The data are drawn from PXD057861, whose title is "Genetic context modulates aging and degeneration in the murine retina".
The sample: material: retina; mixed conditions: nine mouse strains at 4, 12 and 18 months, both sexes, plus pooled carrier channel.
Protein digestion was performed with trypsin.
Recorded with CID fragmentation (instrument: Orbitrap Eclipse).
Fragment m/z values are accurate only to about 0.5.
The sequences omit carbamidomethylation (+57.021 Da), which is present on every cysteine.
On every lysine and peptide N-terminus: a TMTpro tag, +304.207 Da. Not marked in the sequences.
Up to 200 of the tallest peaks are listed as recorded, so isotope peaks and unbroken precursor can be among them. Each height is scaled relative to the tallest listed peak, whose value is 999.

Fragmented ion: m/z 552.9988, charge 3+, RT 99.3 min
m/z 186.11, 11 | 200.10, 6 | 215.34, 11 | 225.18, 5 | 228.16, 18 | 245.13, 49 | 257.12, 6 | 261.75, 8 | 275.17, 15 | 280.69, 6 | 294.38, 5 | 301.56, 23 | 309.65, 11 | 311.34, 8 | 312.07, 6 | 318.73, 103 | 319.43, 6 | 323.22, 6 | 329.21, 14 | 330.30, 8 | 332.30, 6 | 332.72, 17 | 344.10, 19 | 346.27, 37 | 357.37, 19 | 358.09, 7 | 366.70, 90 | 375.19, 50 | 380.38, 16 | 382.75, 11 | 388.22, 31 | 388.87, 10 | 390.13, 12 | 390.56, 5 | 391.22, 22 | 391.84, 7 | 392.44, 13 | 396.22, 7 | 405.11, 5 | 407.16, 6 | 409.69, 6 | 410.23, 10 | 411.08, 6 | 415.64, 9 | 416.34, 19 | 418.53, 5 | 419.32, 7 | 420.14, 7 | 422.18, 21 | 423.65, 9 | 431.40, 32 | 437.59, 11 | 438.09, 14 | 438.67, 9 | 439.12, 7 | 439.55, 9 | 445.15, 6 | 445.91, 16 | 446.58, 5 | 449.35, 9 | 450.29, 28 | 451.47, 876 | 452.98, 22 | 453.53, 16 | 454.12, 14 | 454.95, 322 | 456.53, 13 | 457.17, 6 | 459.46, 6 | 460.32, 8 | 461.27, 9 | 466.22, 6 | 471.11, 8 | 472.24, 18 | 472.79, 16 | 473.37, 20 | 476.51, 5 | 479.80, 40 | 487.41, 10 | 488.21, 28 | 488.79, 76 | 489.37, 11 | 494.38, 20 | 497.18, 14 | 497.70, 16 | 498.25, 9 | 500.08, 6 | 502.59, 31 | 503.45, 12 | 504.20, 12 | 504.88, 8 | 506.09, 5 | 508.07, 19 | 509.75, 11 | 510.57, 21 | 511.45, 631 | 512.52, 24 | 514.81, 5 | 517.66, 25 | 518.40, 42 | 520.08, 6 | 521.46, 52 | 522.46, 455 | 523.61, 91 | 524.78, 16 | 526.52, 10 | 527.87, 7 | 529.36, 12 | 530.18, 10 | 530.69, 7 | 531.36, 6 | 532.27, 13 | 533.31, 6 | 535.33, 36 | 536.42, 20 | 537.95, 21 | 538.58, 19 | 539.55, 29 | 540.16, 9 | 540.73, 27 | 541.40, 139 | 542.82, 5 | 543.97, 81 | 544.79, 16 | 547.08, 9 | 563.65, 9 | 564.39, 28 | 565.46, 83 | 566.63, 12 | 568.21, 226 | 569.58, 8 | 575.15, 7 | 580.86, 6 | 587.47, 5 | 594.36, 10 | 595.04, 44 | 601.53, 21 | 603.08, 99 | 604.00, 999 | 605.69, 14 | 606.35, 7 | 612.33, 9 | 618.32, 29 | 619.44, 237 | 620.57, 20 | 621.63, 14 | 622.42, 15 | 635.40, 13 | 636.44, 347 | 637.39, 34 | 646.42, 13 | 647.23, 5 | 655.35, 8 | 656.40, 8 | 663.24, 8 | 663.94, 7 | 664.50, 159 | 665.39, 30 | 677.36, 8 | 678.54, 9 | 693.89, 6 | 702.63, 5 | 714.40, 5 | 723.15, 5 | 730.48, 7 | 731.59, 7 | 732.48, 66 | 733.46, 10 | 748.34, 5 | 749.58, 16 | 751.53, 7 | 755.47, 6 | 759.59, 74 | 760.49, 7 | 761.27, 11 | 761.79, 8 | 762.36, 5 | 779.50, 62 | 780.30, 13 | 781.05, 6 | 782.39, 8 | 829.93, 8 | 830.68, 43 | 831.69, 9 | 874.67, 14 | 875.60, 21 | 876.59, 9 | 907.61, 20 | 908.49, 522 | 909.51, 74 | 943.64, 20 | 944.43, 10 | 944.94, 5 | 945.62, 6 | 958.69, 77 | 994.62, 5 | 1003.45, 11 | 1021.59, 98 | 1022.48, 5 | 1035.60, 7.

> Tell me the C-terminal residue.
Lysine, i.e. K.

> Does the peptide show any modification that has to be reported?
No, there is none to report.

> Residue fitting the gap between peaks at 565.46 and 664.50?
The observed gap, 99.04, agrees with the residue mass of valine (V), 99.07.

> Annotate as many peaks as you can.
y3^2 = 318.73 | y1 = 451.47 | b5^2 = 454.95 | b6^2 = 511.45 | y2 = 522.46 | y2 iso1 = 523.61 | b2 = 565.46 | b2 iso1 = 566.63 | b7^2 = 568.21 | y3-17 = 619.44 | y3-17 iso1 = 620.57 | y3 = 636.44 | y3 iso1 = 637.39 | b3 = 664.50 | b3 iso1 = 665.39 | y4-17 = 732.48 | y4-17 iso1 = 733.46 | b4 = 779.50 | b5 = 908.49 | b5 iso1 = 909.51 | b6 = 1021.59 | b6 iso1 = 1022.48

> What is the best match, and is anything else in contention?
FIVDELNAK, firm

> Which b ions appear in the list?
b2, b3, b4, b5, b6 and b7.

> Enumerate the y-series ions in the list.
y1, y2 and y3.

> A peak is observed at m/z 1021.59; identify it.
Peak at m/z 1021.59, assigned b6: the first 6 residues (FIVDEL), charge 1+.

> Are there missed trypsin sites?
Zero.